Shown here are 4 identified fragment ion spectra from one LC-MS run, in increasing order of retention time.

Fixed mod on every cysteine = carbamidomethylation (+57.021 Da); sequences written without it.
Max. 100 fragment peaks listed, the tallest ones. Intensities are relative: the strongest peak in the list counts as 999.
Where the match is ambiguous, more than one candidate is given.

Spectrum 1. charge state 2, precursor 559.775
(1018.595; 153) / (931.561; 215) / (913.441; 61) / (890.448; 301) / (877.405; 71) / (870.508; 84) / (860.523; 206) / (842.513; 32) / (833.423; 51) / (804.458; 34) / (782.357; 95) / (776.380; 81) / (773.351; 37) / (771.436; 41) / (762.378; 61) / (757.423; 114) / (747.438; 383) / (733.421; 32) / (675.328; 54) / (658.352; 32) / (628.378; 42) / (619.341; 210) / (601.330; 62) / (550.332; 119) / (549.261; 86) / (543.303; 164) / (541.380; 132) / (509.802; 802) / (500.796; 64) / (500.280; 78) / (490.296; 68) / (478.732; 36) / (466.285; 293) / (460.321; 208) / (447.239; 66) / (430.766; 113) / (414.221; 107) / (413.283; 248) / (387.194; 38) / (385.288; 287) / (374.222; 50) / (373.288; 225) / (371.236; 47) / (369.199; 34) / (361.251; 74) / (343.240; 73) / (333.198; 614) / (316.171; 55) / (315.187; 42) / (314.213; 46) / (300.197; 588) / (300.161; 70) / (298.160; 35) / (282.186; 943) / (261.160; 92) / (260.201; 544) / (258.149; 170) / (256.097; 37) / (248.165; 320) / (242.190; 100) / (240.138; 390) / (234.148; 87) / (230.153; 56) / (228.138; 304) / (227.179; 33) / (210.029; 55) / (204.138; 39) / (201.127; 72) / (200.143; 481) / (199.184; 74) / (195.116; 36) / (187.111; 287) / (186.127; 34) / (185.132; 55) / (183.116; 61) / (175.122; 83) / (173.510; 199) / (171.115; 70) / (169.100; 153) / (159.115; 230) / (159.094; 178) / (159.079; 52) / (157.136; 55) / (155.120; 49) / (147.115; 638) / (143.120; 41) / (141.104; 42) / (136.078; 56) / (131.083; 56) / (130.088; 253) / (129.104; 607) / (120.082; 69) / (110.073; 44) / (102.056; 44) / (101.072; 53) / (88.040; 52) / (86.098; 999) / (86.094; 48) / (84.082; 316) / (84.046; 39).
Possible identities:
1) AGLDNVDAESK - fairly confident, 90%
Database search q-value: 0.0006
Annotation: 86.098 -> L/I immonium, 147.115 -> y1, 84.082 -> K-NH3 immonium, 130.088 -> y1-NH3, 234.148 -> y2, 549.261 -> y5, 877.405 -> y8, 101.072 -> a2, 88.040 -> D immonium, 102.056 -> E immonium, 84.046 -> E-H2O immonium

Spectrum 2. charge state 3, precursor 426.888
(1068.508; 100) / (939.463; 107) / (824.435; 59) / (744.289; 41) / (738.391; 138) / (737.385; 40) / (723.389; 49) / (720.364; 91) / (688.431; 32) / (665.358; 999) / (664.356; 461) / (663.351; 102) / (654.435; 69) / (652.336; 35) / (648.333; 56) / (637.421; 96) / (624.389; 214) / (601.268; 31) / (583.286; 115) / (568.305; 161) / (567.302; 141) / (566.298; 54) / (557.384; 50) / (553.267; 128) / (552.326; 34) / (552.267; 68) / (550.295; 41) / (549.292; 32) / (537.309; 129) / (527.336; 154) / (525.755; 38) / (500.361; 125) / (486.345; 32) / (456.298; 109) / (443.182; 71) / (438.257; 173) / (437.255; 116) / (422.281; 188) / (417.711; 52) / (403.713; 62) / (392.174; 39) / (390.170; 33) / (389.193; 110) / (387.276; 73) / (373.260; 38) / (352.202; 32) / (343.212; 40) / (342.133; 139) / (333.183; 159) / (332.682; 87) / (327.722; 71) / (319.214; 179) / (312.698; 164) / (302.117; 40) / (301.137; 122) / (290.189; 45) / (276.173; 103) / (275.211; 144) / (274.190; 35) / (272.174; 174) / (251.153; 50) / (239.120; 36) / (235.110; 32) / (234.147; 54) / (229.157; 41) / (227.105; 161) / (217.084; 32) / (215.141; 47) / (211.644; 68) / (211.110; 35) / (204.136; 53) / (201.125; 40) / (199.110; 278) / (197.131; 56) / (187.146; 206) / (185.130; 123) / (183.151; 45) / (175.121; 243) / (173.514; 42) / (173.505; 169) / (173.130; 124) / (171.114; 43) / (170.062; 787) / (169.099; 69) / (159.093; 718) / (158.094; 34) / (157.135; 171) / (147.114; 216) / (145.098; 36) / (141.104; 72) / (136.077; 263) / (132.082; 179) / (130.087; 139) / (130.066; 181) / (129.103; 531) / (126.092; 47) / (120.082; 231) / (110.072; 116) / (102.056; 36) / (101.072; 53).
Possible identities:
1) IPEDTWDFKK - confident, 99%
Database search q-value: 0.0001
Annotation: 159.093 -> W immonium, 129.103 -> y1-H2O, 120.082 -> F immonium, 147.114 -> y1, 422.281 -> y3, 275.211 -> y2, 130.087 -> y1-NH3, 537.309 -> y4, 583.286 -> y9++, 389.193 -> y9+++, 939.463 -> y7, 1068.508 -> y8, 211.644 -> y3++, 403.713 -> y6-H2O++, 824.435 -> y6, 723.389 -> y5, 183.151 -> a2, 525.755 -> y8-H2O++, 102.056 -> E immonium

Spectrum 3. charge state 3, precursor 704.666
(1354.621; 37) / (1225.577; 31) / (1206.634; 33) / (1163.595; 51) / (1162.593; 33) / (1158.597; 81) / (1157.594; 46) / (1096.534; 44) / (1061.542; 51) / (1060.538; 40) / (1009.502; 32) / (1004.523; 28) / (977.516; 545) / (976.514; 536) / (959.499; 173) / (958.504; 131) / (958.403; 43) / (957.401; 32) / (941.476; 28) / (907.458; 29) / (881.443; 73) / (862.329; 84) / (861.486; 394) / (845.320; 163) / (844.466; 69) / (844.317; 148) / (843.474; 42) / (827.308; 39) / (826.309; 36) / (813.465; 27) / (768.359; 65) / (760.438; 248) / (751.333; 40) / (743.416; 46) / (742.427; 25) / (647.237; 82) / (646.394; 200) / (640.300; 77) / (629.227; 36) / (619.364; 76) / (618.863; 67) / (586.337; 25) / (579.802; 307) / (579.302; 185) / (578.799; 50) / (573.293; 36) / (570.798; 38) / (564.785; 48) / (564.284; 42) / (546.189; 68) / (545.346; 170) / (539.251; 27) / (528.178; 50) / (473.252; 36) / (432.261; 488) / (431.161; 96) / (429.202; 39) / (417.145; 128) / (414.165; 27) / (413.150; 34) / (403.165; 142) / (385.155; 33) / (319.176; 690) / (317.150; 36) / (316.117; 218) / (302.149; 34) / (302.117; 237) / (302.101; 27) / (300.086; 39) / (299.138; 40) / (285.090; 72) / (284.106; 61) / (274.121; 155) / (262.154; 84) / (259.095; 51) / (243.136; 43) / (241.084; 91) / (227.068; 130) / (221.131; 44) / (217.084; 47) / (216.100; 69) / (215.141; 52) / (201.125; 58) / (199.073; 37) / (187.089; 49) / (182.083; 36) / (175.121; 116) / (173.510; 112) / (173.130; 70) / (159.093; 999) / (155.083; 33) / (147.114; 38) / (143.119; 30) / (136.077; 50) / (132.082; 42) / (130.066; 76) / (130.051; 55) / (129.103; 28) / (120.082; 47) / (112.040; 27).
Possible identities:
1) [Acetyl]-SEGITDIEESQIQTNYDK - fairly confident, 90%
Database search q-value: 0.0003
Annotation: 316.117 -> b3, 241.084 -> b2-H2O, 640.300 -> y5, 881.443 -> y7, 768.359 -> y6, 130.051 -> b1, 259.095 -> b2, 136.077 -> Y immonium, 1096.534 -> y9, 751.333 -> y6-NH3, 429.202 -> b4, 147.114 -> y1, 1354.621 -> y11, 1009.502 -> y8, 1225.577 -> y10, 129.103 -> y1-H2O, 539.251 -> y4

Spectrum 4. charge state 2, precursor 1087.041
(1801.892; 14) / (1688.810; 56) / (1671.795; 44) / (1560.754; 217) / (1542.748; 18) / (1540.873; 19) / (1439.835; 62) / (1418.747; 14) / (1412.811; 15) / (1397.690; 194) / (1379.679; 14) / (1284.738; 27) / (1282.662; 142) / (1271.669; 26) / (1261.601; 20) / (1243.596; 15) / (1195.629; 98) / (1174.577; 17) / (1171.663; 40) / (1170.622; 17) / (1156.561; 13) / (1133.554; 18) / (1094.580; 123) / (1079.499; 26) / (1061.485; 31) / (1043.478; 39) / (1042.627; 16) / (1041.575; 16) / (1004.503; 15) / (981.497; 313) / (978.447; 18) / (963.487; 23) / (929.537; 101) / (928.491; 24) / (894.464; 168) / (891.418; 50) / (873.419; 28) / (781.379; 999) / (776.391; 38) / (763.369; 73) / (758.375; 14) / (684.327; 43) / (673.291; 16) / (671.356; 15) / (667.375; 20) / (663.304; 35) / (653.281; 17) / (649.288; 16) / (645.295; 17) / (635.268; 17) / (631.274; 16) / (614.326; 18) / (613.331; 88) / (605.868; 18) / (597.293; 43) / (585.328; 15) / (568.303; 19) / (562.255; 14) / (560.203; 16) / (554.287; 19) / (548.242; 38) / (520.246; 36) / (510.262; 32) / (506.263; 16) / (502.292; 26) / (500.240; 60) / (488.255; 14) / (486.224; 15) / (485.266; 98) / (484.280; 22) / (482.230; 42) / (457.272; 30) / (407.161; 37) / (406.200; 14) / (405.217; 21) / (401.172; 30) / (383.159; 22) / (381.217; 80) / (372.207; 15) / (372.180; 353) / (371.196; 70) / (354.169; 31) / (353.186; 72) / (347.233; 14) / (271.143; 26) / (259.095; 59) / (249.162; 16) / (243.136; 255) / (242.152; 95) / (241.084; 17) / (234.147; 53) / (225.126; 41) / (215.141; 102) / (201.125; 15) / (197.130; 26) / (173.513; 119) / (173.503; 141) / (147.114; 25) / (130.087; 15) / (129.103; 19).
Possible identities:
1) IEELQYDSTLSLPSSEFSK - confident, 99%
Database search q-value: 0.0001
Annotation: 781.379 -> y7, 372.180 -> b3, 981.497 -> y9, 243.136 -> b2, 1560.754 -> y14, 1397.690 -> y13, 894.464 -> y8, 1282.662 -> y12, 1094.580 -> y10, 215.141 -> a2, 485.266 -> b4, 1195.629 -> y11, 242.152 -> int LQ, 613.331 -> b5, 381.217 -> y3, 763.369 -> y7-H2O, 353.186 -> int ELQ-H2O, 371.196 -> int ELQ, 500.240 -> int EELQ, 259.095 -> int EE, 1688.810 -> y15, 234.147 -> y2, 891.418 -> b7, 1671.795 -> y15-NH3, 597.293 -> y5, 684.327 -> y6, 225.126 -> b2-H2O, 548.242 -> int PSSEF, 776.391 -> b6, 407.161 -> int QYD, 520.246 -> int LQYD, 510.262 -> y4, 1061.485 -> b9-H2O, 354.169 -> b3-H2O, 401.172 -> int PSSE, 457.272 -> a4, 1079.499 -> b9, 147.114 -> y1, 963.487 -> y9-H2O, 405.217 -> int LQY, 1261.601 -> b11-H2O, 129.103 -> y1-H2O, 978.447 -> b8, 1542.748 -> y14-H2O, 1174.577 -> b10-H2O, 241.084 -> int EE-H2O, 585.328 -> a5, 201.125 -> int LS, 130.087 -> y1-NH3, 758.375 -> b6-H2O, 1379.679 -> y13-H2O, 1801.892 -> y16

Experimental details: The sample was obtained from Saccharomyces cerevisiae. The sample: method: nano C18 LC, Orbitrap Fusion DDA, label-free. Proteolysis: trypsin. Fragmentation mode: HCD.